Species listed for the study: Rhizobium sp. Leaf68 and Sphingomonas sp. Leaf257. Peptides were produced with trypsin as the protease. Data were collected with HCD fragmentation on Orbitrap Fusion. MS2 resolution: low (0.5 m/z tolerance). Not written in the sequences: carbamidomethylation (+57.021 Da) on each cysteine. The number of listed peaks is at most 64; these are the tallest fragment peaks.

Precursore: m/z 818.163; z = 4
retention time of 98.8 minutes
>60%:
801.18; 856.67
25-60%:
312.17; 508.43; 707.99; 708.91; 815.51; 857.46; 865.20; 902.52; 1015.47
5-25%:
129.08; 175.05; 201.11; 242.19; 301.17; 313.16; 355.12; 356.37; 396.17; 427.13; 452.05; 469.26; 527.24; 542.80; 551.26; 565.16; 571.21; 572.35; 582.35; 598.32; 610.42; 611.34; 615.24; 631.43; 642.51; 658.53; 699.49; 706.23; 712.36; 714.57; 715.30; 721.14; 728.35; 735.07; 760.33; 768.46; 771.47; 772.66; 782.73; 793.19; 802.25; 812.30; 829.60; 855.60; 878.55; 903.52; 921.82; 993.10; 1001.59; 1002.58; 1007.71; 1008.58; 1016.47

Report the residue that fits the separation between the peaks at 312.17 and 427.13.
Spacing 114.96 -> aspartate (D), residue mass 115.03.

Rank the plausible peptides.
MKLNQLTADIQGDIQGEGGDALVSGFAIDHR (prob. 0.99)

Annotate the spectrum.
175.05: y1, 242.19: b2-H2O, 312.17: y2, 355.12: b3-H2O, 427.13: y3, 469.26: b4-H2O, 508.43: b9²⁺, 598.32: b5-NH3, 611.34: y5, 615.24: b5, 707.99: y14²⁺, 728.35: b6, 771.47: b14²⁺, 801.18: y16²⁺, 815.51: y7, 829.60: b7, 865.20: y17²⁺, 902.52: y8, 903.52: y8 M+1, 921.82: y18²⁺, 1001.59: y9, 1007.71: y20²⁺, 1015.47: b9, 1016.47: b9 M+1

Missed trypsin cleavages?
1, C-terminal to K2.

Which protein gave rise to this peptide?
UDP-N-acetylmuramoyl-L-alanyl-D-glutamate--2,6-diaminopimelate ligase (murE, A0A147JAY5, Sphingomonas sanguinis), residues 1 to 31.